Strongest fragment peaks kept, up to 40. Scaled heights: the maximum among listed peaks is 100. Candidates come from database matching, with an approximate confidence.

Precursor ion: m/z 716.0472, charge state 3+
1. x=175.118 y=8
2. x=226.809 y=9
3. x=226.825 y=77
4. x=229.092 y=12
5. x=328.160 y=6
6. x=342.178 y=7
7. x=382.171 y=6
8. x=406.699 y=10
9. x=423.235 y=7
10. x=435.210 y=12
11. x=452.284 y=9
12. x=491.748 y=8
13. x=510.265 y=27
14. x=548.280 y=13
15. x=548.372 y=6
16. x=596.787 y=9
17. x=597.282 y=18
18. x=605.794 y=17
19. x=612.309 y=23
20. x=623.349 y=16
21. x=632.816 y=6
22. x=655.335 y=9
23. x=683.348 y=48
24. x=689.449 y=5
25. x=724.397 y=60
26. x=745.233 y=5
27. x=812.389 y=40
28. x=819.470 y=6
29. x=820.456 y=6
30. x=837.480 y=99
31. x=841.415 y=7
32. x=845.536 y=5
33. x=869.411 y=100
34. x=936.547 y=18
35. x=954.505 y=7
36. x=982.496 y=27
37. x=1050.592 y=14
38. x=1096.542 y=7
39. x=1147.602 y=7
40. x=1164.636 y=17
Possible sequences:
1) [+304.2071]-FCGAEGLNNVITLSTFR - 0.99
Formula: C89[13C]7H153N23[15N]2O28S
Theoretical neutral mass: 2145.1213 Da
Precursor error: -0.7 ppm
Backbone bonds with an ion: 14 of 16
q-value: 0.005
Observed mass: 2145.120 Da
Peak assignments: y1 = 175.118 | internal-NN = 229.092 | internal-NNV = 328.160 | internal-LNN = 342.178 | y3 = 423.235 | b1 = 452.284 | y4 = 510.265 | b3 = 612.309 | y5 = 623.349 | b4 = 683.348 | y6 = 724.397 | b5 = 812.389 | y7-H2O = 819.470 | y7-NH3 = 820.456 | y7 = 837.480 | a6 = 841.415 | b6 = 869.411 | y8 = 936.547 | a7 = 954.505 | b7 = 982.496 | y9 = 1050.592 | b8 = 1096.542 | y10-NH3 = 1147.602 | y10 = 1164.636

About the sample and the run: Protein digestion was performed with trypsin. Mass spectrometer used: Orbitrap Fusion Lumos.